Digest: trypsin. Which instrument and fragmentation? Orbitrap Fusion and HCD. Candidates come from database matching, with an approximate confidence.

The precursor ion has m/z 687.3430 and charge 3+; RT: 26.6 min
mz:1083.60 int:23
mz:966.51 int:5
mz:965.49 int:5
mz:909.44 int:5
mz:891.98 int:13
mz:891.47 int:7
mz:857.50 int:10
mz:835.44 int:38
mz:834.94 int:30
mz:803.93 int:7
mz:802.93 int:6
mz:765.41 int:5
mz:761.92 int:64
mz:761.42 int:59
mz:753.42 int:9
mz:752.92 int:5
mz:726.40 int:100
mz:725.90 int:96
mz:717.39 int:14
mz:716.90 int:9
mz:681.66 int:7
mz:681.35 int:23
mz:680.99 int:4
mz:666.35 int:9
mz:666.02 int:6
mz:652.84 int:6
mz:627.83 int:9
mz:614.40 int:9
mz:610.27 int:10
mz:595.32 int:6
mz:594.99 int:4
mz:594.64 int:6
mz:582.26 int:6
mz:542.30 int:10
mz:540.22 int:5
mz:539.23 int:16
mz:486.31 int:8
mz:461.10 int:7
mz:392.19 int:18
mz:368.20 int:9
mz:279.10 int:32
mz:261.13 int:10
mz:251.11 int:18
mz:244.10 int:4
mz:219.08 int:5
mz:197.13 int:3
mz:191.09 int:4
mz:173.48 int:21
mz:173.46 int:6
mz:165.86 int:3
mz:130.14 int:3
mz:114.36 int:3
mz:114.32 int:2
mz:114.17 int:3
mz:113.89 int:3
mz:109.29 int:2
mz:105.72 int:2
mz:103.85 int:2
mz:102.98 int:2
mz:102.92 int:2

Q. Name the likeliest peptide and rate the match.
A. {"DYLM(+15.99)APVGNPEGADKPNKK": 0.99}

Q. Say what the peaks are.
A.
191.09	int M(+15.99)A-CO
197.13	int PV
219.08	int M(+15.99)A
251.11	a2
261.13	int LM(+15.99)
279.10	b2
368.20	int PVGN
392.19	b3
486.31	y4
539.23	b4
542.30	y10²⁺
610.27	b5
614.40	y5
627.83	y12²⁺
681.35	precursor-H2O³⁺
681.66	precursor-NH3³⁺
716.90	y14-H2O²⁺
717.39	y14-NH3²⁺
725.90	y14²⁺
726.40	y14²⁺ 13C
752.92	y15-NH3²⁺
753.42	y15-NH3²⁺ 13C
761.42	y15²⁺
761.92	y15²⁺ 13C
834.94	y16²⁺
835.44	y16²⁺ 13C
857.50	y8
891.47	y17²⁺
891.98	y17²⁺ 13C
1083.60	y10

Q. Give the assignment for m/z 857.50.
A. m/z 857.50: y8, the last 8 residues (GADKPNKK), charge 1+.

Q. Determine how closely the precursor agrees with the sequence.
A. Calculation gives m/z 687.3421, hence an error of +1.3 ppm.

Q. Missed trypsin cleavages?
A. Missed sites: 1, after K18.

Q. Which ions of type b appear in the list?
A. b2, b3, b4 and b5.